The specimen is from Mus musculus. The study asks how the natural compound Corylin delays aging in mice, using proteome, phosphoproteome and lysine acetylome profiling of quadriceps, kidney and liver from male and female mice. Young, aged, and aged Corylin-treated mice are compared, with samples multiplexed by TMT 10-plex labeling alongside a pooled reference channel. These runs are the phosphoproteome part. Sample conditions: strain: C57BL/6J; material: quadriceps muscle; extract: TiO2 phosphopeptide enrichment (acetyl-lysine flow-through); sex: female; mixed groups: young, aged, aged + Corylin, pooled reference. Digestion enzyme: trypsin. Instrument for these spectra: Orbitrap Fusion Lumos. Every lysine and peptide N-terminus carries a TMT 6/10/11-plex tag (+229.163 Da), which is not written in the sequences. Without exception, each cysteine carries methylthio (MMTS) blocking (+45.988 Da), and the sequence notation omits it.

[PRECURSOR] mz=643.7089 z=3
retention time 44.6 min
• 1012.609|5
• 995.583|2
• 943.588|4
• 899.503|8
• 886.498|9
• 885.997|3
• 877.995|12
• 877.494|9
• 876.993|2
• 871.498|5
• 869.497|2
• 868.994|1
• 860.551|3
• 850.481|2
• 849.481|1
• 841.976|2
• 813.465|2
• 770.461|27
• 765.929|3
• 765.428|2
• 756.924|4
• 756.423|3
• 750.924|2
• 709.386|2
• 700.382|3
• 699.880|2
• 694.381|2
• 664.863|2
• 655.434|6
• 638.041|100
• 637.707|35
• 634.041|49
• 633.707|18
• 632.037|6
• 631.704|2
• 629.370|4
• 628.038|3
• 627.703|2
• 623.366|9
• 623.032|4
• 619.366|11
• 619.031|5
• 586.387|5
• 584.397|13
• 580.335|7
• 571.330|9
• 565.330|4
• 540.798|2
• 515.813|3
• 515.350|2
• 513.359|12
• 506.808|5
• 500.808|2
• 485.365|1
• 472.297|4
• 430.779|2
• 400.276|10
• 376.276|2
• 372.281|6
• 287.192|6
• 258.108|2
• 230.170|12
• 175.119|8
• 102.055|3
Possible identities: {"GILAADEST[-18.0106]GSIAKR": "good, 85%"}
Modified residues: dehydration on T9
Share of listed intensity explained: 63%
Backbone bonds with an ion: 10 of 14
Fragment assignments: 175.119 = y1 | 860.551 = y6 | 430.779 = y6++ | 943.588 = y7 | 472.297 = y7++ | 515.813 = y8++ | 580.335 = y9++ | 765.428 = y13++ | 287.192 = b1 | 400.276 = b2 | 513.359 = b3 | 584.397 = b4 | 655.434 = b5 | 770.461 = b6 | 899.503 = b7 | 515.350 = y2-NH3 | 586.387 = y3-NH3 | 1012.609 = y8-H2O | 506.808 = y8-H2O++ | 571.330 = y9-H2O++ | 699.880 = y12-H2O++ | 756.423 = y13-H2O++ | 868.994 = b14-H2O++ | 869.497 = b14-NH3++ | 372.281 = a2 | 485.365 = a3 | 637.707 = parent-H2O+++ | 638.041 = parent-NH3+++ | 258.108 = internal AAD | 102.055 = imm. E | 230.170 = whole tag | 700.382 = y12-H2O++ isotope | 756.924 = y13-H2O++ isotope